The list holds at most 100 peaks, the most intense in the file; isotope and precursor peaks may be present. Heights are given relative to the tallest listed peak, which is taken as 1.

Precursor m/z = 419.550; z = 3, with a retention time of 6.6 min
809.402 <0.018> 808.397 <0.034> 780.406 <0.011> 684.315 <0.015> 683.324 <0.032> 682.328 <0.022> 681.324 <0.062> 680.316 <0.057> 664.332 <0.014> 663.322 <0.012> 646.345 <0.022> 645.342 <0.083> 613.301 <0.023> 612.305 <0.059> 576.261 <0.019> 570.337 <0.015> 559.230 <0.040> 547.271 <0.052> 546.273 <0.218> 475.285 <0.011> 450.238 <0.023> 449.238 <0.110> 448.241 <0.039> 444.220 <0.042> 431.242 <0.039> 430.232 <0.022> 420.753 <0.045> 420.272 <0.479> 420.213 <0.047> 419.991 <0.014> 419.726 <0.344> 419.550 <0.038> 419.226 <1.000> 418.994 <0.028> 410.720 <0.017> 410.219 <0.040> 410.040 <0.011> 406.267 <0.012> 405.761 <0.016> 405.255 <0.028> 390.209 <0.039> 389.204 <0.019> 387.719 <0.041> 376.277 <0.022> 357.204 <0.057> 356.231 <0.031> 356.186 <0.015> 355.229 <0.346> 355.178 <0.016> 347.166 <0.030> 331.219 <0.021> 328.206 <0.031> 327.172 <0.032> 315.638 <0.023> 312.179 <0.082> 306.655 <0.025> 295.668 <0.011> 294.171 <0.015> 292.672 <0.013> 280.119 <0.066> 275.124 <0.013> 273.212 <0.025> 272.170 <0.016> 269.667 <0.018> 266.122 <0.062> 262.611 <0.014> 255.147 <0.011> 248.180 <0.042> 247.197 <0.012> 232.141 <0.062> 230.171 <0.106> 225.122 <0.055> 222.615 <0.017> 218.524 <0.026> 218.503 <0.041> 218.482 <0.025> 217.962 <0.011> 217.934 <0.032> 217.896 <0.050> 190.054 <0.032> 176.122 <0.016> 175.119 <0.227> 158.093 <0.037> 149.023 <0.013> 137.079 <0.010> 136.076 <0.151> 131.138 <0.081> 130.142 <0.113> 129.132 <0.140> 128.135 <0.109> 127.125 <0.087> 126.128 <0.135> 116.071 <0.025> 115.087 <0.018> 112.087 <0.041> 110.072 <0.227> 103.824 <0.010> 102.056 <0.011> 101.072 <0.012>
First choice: (tmt)-NSDVYHHR (99%)
Calculated mass: 1255.6261 Da; Matched intensity: 37%; Backbone bonds with an ion: 6 of 7; From protein: Mitochondrial import receptor subunit TOM70 (Tomm70, Q75Q39); Species: Rattus norvegicus; Neutral mass: 1255.628 Da; Peptide ends: one end was not made by the enzyme
Fragment assignments: y1 at 175.12; y2 at 312.18; y3 at 449.24; y3++ at 225.12; y4 at 612.31; y4++ at 306.66; y5++ at 356.19; b2 at 431.24; b3 at 546.27; b4 at 645.34; b5 at 808.40; y1-NH3 at 158.09; y2-H2O at 294.17; a5 at 780.41; prec+++ at 419.55; internal HH at 275.12; immonium H at 110.07; immonium R-NH3 at 112.09; immonium Y at 136.08; whole tag at 230.17; tag reporter at 126.13; tag reporter at 127.13; tag reporter at 128.14; tag reporter at 129.13; tag reporter at 130.14; tag reporter at 131.14; immonium Y isotope at 137.08; y1 isotope at 176.12; y3 isotope at 450.24; b4 isotope at 646.35; b5 isotope at 809.40

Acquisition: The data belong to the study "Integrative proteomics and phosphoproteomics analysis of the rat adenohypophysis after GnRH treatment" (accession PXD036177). The sample was taken from Rattus norvegicus. The sample: material: adenohypophysis; multiplexed conditions: negative control and GnRH (gonadorelin) treated. Proteins were subjected to digestion with trypsin. The spectra come from Q Exactive HF, and fragmentation was by HCD.